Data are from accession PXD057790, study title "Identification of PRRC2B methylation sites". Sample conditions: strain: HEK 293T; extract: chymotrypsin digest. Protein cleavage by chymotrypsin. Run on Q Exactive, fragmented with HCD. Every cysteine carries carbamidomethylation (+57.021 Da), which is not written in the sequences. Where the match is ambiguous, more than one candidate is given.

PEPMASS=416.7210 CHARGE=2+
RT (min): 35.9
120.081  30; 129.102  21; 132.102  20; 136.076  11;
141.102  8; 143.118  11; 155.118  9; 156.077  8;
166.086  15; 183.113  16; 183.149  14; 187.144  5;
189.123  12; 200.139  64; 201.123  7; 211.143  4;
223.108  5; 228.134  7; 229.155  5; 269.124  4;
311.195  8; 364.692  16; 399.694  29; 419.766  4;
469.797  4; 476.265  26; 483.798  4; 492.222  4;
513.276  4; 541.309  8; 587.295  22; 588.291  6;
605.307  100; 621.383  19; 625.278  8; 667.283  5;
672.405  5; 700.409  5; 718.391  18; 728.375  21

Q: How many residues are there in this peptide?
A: 7 residues long.

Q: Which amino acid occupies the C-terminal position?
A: The residue is leucine or isoleucine (L/I).

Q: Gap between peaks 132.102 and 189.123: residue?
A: Gap of 57.021 observed, consistent with residue mass 57.021 for glycine (G).

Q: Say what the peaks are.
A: {"y1 +L": 132.102, "y2 +G": 189.123, "y4 +RM": 476.265, "y5 +E": 605.307, "y6 +L": 718.391, "b2 +NL": 228.134, "b4 +ER": 513.276, "y5-H2O": 587.295, "a2": 200.139}

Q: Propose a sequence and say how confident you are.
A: NLERMGL (prob. 0.99)

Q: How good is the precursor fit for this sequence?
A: The computed m/z is 416.7209; the error is therefore +0.2 ppm.

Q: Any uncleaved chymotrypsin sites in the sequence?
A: It contains 1, located after L2.

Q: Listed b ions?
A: b2 and b4.

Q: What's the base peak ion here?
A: Peak at m/z 605.307, assigned y5: the last 5 residues (ERMGL), charge 1+.